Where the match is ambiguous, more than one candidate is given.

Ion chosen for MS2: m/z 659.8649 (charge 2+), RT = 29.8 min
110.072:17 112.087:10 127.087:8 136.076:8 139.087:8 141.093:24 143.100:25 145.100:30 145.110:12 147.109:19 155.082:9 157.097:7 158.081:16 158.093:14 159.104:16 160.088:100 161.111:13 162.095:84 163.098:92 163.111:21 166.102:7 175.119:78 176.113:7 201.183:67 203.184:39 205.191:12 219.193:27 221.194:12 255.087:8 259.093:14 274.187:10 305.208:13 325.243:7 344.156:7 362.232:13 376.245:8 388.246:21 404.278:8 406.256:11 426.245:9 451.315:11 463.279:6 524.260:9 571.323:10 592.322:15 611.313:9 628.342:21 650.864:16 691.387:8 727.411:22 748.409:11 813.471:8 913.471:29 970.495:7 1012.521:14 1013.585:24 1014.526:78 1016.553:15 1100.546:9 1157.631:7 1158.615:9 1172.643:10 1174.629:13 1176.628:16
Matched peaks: 112.087 = Imm-R-NH3; 158.093 = y1-NH3; 175.119 = y1; 344.156 = y3-NH3; 406.256 = b1; 463.279 = b2; 571.323 = y5; 592.322 = b3; 611.313 = y6-NH3; 628.342 = y6; 650.864 = precursor-H2O^2; 691.387 = b4; 727.411 = y7; 748.409 = b5; 913.471 = y9
Hits:
1. (+304.21)-TGEVGPLGER | 99%
Chemical formula: C49[13C]7H95N16[15N]O19
Error: -3.2 ppm
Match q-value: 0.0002
From protein: Collagen alpha-3(V) chain (COL5A3, P25940)
Position in protein: 925-934
Neutral mass: 1317.715 Da

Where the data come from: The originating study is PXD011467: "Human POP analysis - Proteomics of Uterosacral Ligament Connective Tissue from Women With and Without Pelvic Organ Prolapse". In terms of species, the sample is from Homo sapiens. Conditions of this sample: material: uterosacral ligament connective tissue. Proteins were subjected to digestion with trypsin. The instrument in this experiment was Q Exactive.